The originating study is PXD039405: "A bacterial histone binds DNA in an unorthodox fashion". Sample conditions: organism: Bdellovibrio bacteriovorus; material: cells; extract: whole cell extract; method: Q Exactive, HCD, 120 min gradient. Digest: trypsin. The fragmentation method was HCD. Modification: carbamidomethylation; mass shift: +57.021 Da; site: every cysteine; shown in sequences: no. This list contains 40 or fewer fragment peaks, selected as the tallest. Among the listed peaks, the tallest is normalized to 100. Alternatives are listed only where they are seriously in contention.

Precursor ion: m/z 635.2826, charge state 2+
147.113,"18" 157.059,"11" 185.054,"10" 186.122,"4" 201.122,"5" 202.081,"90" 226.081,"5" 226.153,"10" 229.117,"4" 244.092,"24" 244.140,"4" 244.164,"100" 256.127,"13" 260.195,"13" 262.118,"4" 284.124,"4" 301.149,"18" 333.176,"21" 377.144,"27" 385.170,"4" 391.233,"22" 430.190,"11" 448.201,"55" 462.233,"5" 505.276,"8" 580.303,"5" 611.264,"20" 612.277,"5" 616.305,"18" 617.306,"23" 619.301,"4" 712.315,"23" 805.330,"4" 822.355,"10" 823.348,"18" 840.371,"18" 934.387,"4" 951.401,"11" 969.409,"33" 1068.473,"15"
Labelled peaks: 147.11 = y1; 333.18 = y3; 448.20 = y4; 611.26 = y5; 712.32 = y6; 840.37 = y7; 969.41 = y8; 1068.47 = y9; 202.08 = b2; 301.15 = b3; 430.19 = b4; 822.36 = b7; 823.35 = y7-NH3; 951.40 = y8-H2O; 185.05 = b2-NH3; 284.12 = b3-NH3; 805.33 = b7-NH3; 201.12 = internal-VE-CO; 229.12 = internal-VE
Sequence: SNVEQTYDGEK (almost certain, 99%)
Formula: C52H80N14O23; Calculated monoisotopic mass: 1268.5521 Da; Mass error: -1.1 ppm; Share of listed intensity explained: 55%; Organism: Bdellovibrio bacteriovorus; Residues whose order the peaks leave open: S1-N2, G9-E10